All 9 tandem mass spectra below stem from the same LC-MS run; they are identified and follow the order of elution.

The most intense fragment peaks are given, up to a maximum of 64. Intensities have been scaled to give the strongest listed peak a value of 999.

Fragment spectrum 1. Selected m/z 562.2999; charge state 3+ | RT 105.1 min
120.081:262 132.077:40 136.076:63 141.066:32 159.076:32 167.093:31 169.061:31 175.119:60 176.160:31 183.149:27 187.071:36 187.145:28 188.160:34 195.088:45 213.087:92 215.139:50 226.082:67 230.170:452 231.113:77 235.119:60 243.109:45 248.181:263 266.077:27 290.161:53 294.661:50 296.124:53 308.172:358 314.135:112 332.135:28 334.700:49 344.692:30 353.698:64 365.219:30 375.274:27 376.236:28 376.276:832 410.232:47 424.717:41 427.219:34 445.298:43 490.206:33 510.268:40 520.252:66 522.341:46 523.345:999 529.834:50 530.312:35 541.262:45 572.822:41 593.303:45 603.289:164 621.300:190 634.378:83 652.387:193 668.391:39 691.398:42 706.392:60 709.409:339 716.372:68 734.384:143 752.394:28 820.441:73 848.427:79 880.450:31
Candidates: {"LGHPDTLNQGEFK[TMT6plex]": 0.99}
Observed mass: 1683.878 Da
Peak identities: y1 376.276; y2 523.345; y3 652.387; y4 709.409; b3 308.172; b5 520.252; b6 621.300; b7 734.384; b8 848.427; b8^2+ 424.717; y3-H2O 634.378; y4-H2O 691.398; y5-NH3 820.441; y5-H2O^2+ 410.232; b3-H2O 290.161; b6-H2O 603.289; b7-H2O 716.372; a6 593.303; a7 706.392; internal GE-CO 159.076; internal GH-CO 167.093; internal GE-H2O 169.061; internal GE 187.071; internal TL-CO 187.145; internal GH 195.088; internal PD 213.087; internal TL 215.139; internal HP 235.119; internal NQ 243.109; internal PDT-H2O 296.124; internal PDT 314.135; internal PDTL 427.219; internal PDTLN 541.262; imm. F 120.081; tag ion 230.170

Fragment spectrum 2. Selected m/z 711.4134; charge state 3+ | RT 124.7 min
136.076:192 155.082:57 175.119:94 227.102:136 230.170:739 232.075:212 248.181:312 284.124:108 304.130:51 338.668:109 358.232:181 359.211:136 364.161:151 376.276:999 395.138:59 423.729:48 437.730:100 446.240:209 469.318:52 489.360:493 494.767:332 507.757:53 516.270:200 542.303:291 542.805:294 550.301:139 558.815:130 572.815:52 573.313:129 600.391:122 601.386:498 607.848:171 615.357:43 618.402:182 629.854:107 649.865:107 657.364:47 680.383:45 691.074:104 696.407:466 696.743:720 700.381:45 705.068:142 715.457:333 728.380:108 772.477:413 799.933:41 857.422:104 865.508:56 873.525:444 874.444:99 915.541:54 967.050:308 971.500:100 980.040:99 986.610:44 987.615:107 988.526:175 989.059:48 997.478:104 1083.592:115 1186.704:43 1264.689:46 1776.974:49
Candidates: {"[TMT6plex]-ETREERIITGPEIK[TMT6plex] picked at isotope +3": 0.90}
Observed mass: 2131.218 Da (M+3 peak)
Peak identities: y1 376.276; y2 489.360; y3 618.402; y4 715.457; y4^2+ 358.232; y5 772.477; y6 873.525; y7 986.610; b1 359.211; b5 874.444; b5^2+ 437.730; y3-H2O 600.391; b4-NH3 728.380; b5-NH3 857.422; internal GPE 284.124; tag ion 230.170; y7 iso1 987.615

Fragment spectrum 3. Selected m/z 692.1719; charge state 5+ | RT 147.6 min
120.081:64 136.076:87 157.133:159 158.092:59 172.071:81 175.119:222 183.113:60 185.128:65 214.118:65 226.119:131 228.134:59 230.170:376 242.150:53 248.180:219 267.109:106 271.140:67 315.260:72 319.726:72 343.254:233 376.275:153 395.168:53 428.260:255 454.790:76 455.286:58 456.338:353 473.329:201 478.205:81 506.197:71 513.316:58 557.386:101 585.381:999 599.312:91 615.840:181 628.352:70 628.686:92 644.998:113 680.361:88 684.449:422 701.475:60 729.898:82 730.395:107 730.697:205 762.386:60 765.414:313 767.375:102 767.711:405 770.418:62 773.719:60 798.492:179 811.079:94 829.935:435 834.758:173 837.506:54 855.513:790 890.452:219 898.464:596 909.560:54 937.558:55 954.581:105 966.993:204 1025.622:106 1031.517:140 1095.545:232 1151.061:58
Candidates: {"[TMT6plex]-LLEVNGVALQGAEHHEAVEALRGAGTAVQMR picked at isotope +1": 0.90, "[TMT6plex]-LLEVNGVALQ[Deamidated]GAEHHEAVEALRGAGTAVQMR": 0.10}
Observed mass: 3455.823 Da (M+1 peak)
Peak identities for the leading candidate: y1 175.119; y7 762.386; y9 890.452; y12^2+ 615.840; y13^2+ 680.361; y14^2+ 729.898; y15^2+ 765.414; y16^2+ 829.935; y17^2+ 898.464; y17^3+ 599.312; y18^2+ 966.993; y18^3+ 644.998; y19^2+ 1031.517; y21^2+ 1095.545; y21^3+ 730.697; y23^3+ 811.079; y24^3+ 834.758; b1 343.254; b2 456.338; b3 585.381; b4 684.449; b5 798.492; b6 855.513; b7 954.581; b8 1025.622; y1-NH3 158.092; y22-NH3^2+ 1151.061; b6-H2O 837.506; b7-NH3 937.558; a1 315.260; a3 557.386; internal AL-CO 157.133; internal NG 172.071; internal AL 185.128; internal VN 214.118; internal VQ 228.134; internal LQ 242.150; internal EH 267.109; internal VNG 271.140; internal GAEH 395.168; tag ion 230.170; y14^2+ iso1 730.395

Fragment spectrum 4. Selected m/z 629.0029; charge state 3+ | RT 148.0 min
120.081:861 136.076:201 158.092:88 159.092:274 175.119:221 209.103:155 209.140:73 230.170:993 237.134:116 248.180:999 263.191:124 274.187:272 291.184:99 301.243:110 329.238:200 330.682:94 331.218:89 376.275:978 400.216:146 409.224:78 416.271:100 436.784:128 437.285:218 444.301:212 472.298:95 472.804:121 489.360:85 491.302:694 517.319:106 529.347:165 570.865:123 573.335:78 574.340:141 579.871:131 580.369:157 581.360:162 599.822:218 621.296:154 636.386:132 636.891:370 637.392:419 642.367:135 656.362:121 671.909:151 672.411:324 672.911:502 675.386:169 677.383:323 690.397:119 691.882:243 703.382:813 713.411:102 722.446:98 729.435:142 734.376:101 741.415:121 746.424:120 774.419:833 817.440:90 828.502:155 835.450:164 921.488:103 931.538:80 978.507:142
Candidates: {"[TMT6plex]-VSTGEAFGAGTWDK[TMT6plex] picked at isotope +1": 0.99}
Observed mass: 1883.987 Da (M+1 peak)
Peak identities: y1 376.275; y2 491.302; y3 677.383; y5 835.450; b1 329.238; b2 416.271; b3 517.319; b4 574.340; b5 703.382; b6 774.419; b7 921.488; b8 978.507; y3-NH3^2+ 330.682; y5-H2O 817.440; y5-H2O^2+ 409.224; a1 301.243; a5 675.386; a6 746.424; imm. F 120.081; imm. W 159.092; tag ion 230.170

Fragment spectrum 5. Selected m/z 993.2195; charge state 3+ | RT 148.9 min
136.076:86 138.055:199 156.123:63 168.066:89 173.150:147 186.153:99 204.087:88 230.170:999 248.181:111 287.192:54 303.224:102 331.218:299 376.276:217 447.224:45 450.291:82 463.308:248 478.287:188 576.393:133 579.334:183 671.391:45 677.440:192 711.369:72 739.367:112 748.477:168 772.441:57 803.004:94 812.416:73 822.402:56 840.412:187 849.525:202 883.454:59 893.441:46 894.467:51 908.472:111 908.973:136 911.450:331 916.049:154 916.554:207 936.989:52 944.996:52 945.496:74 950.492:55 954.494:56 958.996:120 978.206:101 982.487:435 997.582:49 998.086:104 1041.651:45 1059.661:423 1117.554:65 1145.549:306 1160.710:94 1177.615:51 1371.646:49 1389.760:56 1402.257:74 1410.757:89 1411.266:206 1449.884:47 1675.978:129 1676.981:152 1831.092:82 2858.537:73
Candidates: {"[TMT6plex]-TFTC[Carbamidomethyl]TAAYPESK[TMT6plex]TPLTATLSK[TMT6plex] picked at isotope +2": 0.99}
Observed mass: 2976.637 Da (M+2 peak)
Peak identities: y1 376.276; y2 463.308; y3 576.393; y4 677.440; y5 748.477; y6 849.525; y8 1059.661; y9 1160.710; y11^2+ 803.004; y13 1831.092; y13^2+ 916.049; y14^2+ 997.582; b1 331.218; b2 478.287; b3 579.334; b4 739.367; b5 840.412; b6 911.450; b7 982.487; b8 1145.549; b10 1371.646; b12^2+ 908.472; b13^2+ 958.996; y8-H2O 1041.651; b5-H2O 822.402; b6-H2O 893.441; a1 303.224; a2 450.291; a4 711.369; a5 812.416; a6 883.454; a7 954.494; a8 1117.554; internal PESK[TMT6plex] 671.391; internal PESK[TMT6plex]T 772.441; imm. Y 136.076; tag ion 230.170; b12^2+ iso1 908.973; y13^2+ iso1 916.554; y14^2+ iso1 998.086

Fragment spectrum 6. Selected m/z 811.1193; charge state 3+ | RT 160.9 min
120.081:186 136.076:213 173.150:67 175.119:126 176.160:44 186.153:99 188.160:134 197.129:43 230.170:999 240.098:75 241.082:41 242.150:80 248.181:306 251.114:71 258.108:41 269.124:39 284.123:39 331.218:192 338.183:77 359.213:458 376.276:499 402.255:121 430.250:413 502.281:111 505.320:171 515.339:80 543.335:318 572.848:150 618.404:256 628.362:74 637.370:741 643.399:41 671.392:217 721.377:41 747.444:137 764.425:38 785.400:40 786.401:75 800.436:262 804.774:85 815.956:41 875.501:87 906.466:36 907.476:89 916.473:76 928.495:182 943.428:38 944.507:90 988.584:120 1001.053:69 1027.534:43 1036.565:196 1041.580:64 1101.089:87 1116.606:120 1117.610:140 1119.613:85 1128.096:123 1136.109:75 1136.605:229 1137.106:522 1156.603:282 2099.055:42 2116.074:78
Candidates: {"[TMT6plex]-EALQEQLDERLQELEK[TMT6plex] picked at isotope +2": 0.99}
Observed mass: 2430.336 Da (M+2 peak)
Peak identities: y1 376.276; y2 505.320; y3 618.404; y4 747.444; y5 875.501; y6 988.584; y7^2+ 572.848; y8^2+ 637.370; b1 359.213; b2 430.250; b3 543.335; b4 671.392; b5 800.436; b6 928.495; b7 1041.580; b8 1156.603; b10^2+ 721.377; b13^2+ 906.466; b15^2+ 1027.534; y8-H2O^2+ 628.362; a1 331.218; a2 402.255; a3 515.339; a4 643.399; precursor-NH3^3+ 804.774; internal QE-H2O 240.098; internal LQ 242.150; internal QE 258.108; tag ion 230.170

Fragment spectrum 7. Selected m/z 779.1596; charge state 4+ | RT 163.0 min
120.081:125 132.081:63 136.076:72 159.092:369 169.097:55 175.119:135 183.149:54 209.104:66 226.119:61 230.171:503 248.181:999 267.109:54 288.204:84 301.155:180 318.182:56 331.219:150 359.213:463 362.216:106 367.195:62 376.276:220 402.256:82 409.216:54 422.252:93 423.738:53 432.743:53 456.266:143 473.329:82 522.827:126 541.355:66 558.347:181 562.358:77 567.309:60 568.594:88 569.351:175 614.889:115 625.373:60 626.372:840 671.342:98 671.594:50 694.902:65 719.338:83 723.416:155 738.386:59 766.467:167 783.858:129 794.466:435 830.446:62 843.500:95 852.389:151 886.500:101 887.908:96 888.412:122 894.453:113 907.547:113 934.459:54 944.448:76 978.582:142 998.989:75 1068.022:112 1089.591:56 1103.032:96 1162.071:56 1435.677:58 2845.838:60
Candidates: {"[TMT6plex]-TK[TMT6plex]DLQAIC[Carbamidomethyl]GISC[Carbamidomethyl]DELSSM[Oxidation]VLELR picked at isotope +1": 0.90}
Observed mass: 3112.609 Da (M+1 peak)
Peak identities: y1 175.119; y2 288.204; b1 331.219; b3^2+ 402.256; b5^2+ 522.827; b6^2+ 558.347; b7^2+ 614.889; b8^2+ 694.902; b9^2+ 723.416; y8-CH4SO 886.500; tag ion 230.171

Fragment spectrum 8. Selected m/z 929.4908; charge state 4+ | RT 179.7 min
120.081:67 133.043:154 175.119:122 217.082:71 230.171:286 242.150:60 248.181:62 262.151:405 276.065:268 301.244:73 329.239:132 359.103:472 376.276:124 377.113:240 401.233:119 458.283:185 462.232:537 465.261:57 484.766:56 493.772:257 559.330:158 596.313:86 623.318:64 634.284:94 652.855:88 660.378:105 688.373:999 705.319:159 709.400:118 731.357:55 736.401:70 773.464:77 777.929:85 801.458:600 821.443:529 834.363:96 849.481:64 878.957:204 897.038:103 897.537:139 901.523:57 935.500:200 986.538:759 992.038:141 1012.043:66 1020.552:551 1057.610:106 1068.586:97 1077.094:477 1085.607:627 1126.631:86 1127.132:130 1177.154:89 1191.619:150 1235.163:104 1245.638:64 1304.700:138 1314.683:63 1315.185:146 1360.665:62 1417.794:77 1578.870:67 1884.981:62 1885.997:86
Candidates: {"[TMT6plex]-VETELQGVC[Carbamidomethyl]DTVLGLLDSHLIK[TMT6plex]EAGDAESR picked at isotope +2": 0.99}
Observed mass: 3713.934 Da (M+2 peak)
Peak identities: y1 175.119; y2 262.151; y4 462.232; y6 634.284; y7 705.319; y8 834.363; y9 1191.619; y9^2+ 596.313; y10 1304.700; y10^2+ 652.855; y11 1417.794; y11^2+ 709.400; y12^2+ 777.929; y13^2+ 821.443; y14^2+ 878.957; y15^2+ 935.500; y16^2+ 992.038; y17^2+ 1020.552; y18^2+ 1077.094; y19^2+ 1126.631; y20^2+ 1177.154; y22^2+ 1314.683; b1 329.239; b2 458.283; b3 559.330; b4 688.373; b5 801.458; b7 986.538; b8 1085.607; b9 1245.638; b10 1360.665; y17-NH3^2+ 1012.043; b8-NH3 1068.586; a1 301.244; a4 660.378; a5 773.464; a8 1057.610; internal DT 217.082; internal LQ 242.150; internal C[Carbamidomethyl]D 276.065; internal C[Carbamidomethyl]DT-H2O 359.103; internal C[Carbamidomethyl]DT 377.113; imm. C(cam) 133.043; tag ion 230.171; y19^2+ iso1 1127.132; y22^2+ iso1 1315.185

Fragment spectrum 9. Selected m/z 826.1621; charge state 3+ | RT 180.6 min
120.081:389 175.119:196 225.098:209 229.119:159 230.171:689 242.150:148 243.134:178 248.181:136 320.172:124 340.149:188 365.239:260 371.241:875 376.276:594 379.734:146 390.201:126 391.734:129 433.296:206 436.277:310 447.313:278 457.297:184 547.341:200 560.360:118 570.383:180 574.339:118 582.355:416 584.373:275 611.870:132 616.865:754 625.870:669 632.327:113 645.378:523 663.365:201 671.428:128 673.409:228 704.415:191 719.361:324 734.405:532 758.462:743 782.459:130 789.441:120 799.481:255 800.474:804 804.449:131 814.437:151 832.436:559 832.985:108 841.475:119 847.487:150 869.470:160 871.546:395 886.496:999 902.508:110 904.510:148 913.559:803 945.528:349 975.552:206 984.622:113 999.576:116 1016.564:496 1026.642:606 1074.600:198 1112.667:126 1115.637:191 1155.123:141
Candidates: {"[TMT6plex]-NIITEIIHSILLPNQNGK[TMT6plex] picked at isotope +1": 0.99}
Observed mass: 2475.464 Da (M+1 peak)
Peak identities: y1 376.276; y2 433.296; y3 547.341; y5 789.441; y6 886.496; y7 999.576; y8 1112.667; b2 457.297; b3 570.383; b4 671.428; b5 800.474; b6 913.559; b7 1026.642; b8^2+ 582.355; b9^2+ 625.870; y6-NH3 869.470; b5-H2O 782.459; b9-H2O^2+ 616.865; b10-H2O^2+ 673.409; tag ion 230.171

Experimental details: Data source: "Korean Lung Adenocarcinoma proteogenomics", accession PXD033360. Sample organism: Homo sapiens. The sample: material: lung tissue; clinical group: never-smoker lung adenocarcinoma without EGFR or ALK alteration; extract: tryptic peptides, high-pH reversed-phase fraction, global proteome; fraction: 20. Proteins were cut into peptides with trypsin. MS2 spectra: HCD, acquired on Q Exactive.